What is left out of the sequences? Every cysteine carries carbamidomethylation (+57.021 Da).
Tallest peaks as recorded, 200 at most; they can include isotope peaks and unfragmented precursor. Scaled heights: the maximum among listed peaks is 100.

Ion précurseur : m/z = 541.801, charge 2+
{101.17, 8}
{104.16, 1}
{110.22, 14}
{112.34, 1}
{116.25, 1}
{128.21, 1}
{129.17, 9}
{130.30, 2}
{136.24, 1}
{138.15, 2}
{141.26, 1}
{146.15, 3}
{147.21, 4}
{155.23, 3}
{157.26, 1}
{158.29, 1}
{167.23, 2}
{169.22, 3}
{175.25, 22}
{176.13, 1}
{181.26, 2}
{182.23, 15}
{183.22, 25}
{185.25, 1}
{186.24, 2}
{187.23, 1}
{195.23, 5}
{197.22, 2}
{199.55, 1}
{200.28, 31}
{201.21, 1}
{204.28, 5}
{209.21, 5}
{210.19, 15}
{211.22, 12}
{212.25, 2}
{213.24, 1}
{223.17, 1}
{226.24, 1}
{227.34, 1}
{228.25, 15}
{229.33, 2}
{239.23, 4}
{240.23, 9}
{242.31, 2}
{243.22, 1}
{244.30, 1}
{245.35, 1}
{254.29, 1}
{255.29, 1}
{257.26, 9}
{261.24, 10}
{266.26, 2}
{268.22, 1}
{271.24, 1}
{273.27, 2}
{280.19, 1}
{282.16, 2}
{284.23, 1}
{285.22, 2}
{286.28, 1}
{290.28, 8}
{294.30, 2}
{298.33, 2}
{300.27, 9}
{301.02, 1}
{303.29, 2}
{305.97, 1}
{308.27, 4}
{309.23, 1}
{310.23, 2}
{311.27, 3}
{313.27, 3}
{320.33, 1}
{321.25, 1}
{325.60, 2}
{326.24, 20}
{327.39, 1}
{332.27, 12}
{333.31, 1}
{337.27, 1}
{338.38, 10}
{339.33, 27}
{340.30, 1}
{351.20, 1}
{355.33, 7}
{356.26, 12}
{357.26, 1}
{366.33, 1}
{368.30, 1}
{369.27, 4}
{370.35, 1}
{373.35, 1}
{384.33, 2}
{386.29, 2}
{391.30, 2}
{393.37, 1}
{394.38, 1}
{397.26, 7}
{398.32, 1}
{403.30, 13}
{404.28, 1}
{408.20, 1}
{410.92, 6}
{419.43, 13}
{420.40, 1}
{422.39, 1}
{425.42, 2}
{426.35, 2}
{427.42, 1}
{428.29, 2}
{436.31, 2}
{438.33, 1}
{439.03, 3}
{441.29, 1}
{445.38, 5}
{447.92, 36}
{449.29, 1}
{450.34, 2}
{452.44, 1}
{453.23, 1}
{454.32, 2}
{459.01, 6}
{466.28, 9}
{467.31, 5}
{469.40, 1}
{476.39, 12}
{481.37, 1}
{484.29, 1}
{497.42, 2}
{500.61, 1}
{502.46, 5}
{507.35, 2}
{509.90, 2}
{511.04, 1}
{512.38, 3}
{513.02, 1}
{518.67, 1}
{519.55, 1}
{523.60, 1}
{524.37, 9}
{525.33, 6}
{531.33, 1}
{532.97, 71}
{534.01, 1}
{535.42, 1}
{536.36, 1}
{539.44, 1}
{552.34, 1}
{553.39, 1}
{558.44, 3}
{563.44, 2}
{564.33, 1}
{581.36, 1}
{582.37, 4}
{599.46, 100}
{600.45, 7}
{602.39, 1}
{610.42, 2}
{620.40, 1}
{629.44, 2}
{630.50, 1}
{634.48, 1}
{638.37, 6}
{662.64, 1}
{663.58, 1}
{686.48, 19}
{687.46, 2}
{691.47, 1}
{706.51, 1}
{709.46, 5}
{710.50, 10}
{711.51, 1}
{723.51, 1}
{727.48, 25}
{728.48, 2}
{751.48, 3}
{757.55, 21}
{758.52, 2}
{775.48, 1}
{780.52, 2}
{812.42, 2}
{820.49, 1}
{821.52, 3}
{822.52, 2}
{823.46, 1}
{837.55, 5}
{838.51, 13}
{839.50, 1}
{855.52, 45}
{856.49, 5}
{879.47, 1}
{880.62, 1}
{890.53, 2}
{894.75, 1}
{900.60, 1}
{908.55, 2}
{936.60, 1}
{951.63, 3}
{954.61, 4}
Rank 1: QVQQPVLDR (99%)
Formula: C46H79N15O15
Calculated monoisotopic mass: 1081.5880 Da
Share of listed intensity explained: 50%
Bond coverage: 8 of 8
Observed mass: 1081.587 Da
Residues whose order the peaks leave open: none
Assigned peaks: 599.46 y5 | 532.97 precursor-H2O 2+ | 855.52 y7 | 200.28 a2 | 339.33 b3-NH3 | 727.48 y6 | 175.25 y1 | 210.19 b2-H2O | 228.25 b2 | 419.43 y7-H2O 2+ | 838.51 y7-NH3 | 403.30 y3 | 356.26 b3 | 710.50 y6-NH3 | 338.38 b3-H2O | 466.28 b4-H2O | 300.27 y5 2+ | 101.17 a1 | 290.28 y2 | 600.45 y5 iso1 | 837.55 y7-H2O | 709.46 y6-H2O | 502.46 y4 | 856.49 y7 iso1 | 582.37 y5-NH3 | 954.61 y8 | 386.29 y3-NH3 | 890.53 b8-H2O | 908.55 b8 | 728.48 y6 iso1 | 839.50 y7-NH3 iso1 | 711.51 y6-NH3 iso1 | 404.28 y3 iso1 | 357.26 b3 iso1

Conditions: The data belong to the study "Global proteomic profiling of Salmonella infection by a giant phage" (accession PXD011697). The sample analysed here came from Salmonella phage SPN3US. Cells pelleted, boiled in SDS buffer, separated on 12% SDS-PAGE, each lane cut into six slices, reduced (TCEP), alkylated (iodoacetamide), trypsin digested in gel; HPLC-ESI-MS/MS on Orbitrap Fusion Lumos. Experimental condition: material: cells; medium: M9CA medium with glucose. The peptides result from digestion with trypsin. The data come from Orbitrap Fusion Lumos. The fragment scans are low resolution (about ±0.5 m/z).